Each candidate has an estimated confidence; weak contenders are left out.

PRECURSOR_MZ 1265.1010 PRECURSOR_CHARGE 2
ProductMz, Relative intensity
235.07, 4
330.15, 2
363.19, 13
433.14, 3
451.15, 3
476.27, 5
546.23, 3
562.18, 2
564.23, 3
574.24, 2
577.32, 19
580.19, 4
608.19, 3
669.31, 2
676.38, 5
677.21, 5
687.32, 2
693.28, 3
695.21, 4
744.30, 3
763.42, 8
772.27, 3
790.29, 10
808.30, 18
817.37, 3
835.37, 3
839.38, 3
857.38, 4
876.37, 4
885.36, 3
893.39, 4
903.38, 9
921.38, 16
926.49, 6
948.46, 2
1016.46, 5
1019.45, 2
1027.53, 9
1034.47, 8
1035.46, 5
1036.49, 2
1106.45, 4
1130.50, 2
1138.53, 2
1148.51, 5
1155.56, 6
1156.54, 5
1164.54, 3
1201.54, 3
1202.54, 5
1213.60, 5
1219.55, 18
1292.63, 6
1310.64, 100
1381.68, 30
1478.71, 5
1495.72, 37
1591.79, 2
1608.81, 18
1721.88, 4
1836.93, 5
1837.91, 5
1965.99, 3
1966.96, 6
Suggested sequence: ISM[+15.9949]SEEDLLNAPGETYSVTLSEK
Confidence: very strong
Other candidates: none in contention
PTMs: oxidation on M3 | Elemental formula: C107H173N25O43S | Monoisotopic mass: 2528.1840 Da | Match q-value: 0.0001 | Neutral mass: 2528.187 Da | Order not shown by the fragments: I1-E5, G13-E14, S21-K23
Explained peaks: 235.07 (internal-SM[+15.9949]) | 330.15 (b3-H2O+) | 363.19 (y3+) | 451.15 (internal-SM[+15.9949]SE) | 476.27 (y4+) | 546.23 (b5-H2O+) | 564.23 (b5+) | 577.32 (y5+) | 676.38 (y6+) | 693.28 (b6+) | 744.30 (b7-CH4SO+) | 763.42 (y7+) | 790.29 (b7-H2O+) | 808.30 (b7+) | 893.39 (a8+) | 903.38 (b8-H2O+) | 921.38 (b8+) | 926.49 (y8+) | 1016.46 (b9-H2O+) | 1027.53 (y9+) | 1034.47 (b9+) | 1130.50 (b10-H2O+) | 1148.51 (b10+) | 1155.56 (b11-CH4SO+) | 1201.54 (b11-H2O+) | 1213.60 (y11+) | 1219.55 (b11+) | 1292.63 (y12-H2O+) | 1310.64 (y12+) | 1381.68 (y13+) | 1495.72 (y14+) | 1591.79 (y15-NH3+) | 1608.81 (y15+) | 1721.88 (y16+) | 1836.93 (y17+)

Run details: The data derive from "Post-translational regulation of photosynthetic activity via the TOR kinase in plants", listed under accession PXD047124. Organism: Nicotiana benthamiana. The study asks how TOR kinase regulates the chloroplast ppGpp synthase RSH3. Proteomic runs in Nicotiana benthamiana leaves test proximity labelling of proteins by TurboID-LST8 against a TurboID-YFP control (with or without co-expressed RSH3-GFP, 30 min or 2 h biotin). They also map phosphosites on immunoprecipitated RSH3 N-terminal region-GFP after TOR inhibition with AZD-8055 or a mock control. The digest was prepared with trypsin. Spectra from Q Exactive, fragmentation method HCD.